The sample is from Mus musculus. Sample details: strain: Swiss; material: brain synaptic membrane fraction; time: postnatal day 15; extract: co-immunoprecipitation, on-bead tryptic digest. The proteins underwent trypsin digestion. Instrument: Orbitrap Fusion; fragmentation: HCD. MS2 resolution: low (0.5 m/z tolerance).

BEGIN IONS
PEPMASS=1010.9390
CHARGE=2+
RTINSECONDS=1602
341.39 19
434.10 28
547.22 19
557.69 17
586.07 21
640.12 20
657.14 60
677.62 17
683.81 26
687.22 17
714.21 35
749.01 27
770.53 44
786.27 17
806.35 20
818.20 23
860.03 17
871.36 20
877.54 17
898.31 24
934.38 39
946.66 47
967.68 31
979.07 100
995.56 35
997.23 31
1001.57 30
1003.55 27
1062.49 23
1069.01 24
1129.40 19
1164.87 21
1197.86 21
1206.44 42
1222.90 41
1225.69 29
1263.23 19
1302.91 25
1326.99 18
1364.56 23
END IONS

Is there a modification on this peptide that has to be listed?
Yes, the peptide has cyclisation to pyroglutamate on the N-terminus.

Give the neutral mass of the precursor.
2019.863 Da, the result of (m/z minus 1.00728) times 2.

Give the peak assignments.
434.10 = y4+, 547.22 = y5+, 806.35 = y8+, 877.54 = y9+, 934.38 = y10+, 1062.49 = y12+, 1206.44 = y14+, 1364.56 = y16+, 586.07 = b6+, 657.14 = b7+, 714.21 = b8+, 640.12 = b7-NH3+

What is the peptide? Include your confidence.
  [Gln->pyro-Glu]-QTGSDNAGTGSGAGAGSDITEGK (0.99)

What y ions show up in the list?
y4, y5, y8, y9, y10, y12, y14 and y16.

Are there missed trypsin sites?
No missed cleavages.

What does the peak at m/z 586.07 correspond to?
mz=586.07; ion=b6+; description=the first 6 residues (QTGSDN), charge 1+